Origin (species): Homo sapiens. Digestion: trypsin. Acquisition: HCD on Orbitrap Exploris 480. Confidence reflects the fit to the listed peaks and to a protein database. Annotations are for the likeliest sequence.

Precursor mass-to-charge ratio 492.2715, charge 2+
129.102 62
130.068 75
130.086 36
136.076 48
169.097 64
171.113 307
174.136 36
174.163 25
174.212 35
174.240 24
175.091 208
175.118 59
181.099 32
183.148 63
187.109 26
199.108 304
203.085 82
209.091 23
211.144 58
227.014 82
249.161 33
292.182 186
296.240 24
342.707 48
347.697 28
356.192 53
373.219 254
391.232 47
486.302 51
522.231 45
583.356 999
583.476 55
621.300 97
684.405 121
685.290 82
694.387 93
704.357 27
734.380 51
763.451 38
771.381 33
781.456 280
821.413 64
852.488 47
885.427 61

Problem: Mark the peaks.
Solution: 175.118 (y1+ +R) | 373.219 (y3+ +PT) | 486.302 (y4+ +I) | 583.356 (y5+ +P) | 292.182 (y5++) | 684.405 (y6+ +T) | 342.707 (y6++) | 781.456 (y7+ +P) | 391.232 (y7++) | 852.488 (y8+ +A) | 203.085 (b2+ +MA) | 356.192 (y3-NH3+) | 763.451 (y7-H2O+) | 175.091 (a2+) | 169.097 (internal AP) | 171.113 (internal PT-CO) | 181.099 (internal PT-H2O) | 183.148 (internal PI-CO) | 199.108 (internal PT) | 211.144 (internal PI)

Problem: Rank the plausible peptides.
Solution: MAPTPIPTR
Conf.: very strong, 99%
Not ruled out: none close

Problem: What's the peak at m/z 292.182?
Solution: The signal at m/z 292.182 corresponds to y5++, namely the last 5 residues (PIPTR), charge 2+.

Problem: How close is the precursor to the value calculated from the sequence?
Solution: Theoretical m/z 492.2708; mass error +1.5 ppm.

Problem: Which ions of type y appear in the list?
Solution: y1, y3, y4, y5, y6, y7 and y8.